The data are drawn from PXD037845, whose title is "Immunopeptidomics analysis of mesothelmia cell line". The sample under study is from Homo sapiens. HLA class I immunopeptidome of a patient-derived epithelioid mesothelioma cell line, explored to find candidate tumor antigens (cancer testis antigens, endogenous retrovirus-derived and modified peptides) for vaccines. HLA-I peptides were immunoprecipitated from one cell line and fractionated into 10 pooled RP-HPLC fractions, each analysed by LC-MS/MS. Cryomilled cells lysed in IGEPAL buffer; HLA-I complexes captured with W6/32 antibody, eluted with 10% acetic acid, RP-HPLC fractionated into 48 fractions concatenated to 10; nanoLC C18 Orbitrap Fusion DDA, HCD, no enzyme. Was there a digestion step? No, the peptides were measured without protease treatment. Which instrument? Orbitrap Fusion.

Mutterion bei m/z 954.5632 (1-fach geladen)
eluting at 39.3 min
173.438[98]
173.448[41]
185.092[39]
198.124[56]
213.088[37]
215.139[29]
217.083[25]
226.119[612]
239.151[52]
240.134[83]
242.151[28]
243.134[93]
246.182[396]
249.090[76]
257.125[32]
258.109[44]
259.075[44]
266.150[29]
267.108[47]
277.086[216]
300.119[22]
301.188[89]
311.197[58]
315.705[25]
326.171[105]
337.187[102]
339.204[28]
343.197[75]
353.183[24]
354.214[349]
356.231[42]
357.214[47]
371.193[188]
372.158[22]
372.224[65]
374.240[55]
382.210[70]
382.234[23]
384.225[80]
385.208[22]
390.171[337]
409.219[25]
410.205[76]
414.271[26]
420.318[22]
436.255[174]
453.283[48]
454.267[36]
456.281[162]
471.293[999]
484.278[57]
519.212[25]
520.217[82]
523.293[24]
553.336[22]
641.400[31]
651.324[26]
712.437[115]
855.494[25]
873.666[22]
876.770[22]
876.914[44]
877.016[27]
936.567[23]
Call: IEAGLPQKV [0.99]
Calculated mass: 953.5546 Da
Explained intensity: 47%
Backbone bonds with an ion: 6 of 8
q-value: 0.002
Organism: Homo sapiens
Fragment assignments: a2 at 215.139, internal AGL at 242.151, b2 at 243.134, y2 at 246.182, internal EAG at 258.109, internal LPQ at 339.204, a4 at 343.197, b4-H2O at 353.183, internal PQK at 354.214, y3-H2O at 356.231, b4 at 371.193, y3 at 374.240, y4-H2O at 453.283, y4-NH3 at 454.267, a5 at 456.281, y4 at 471.293, b5 at 484.278, y6 at 641.400, y7 at 712.437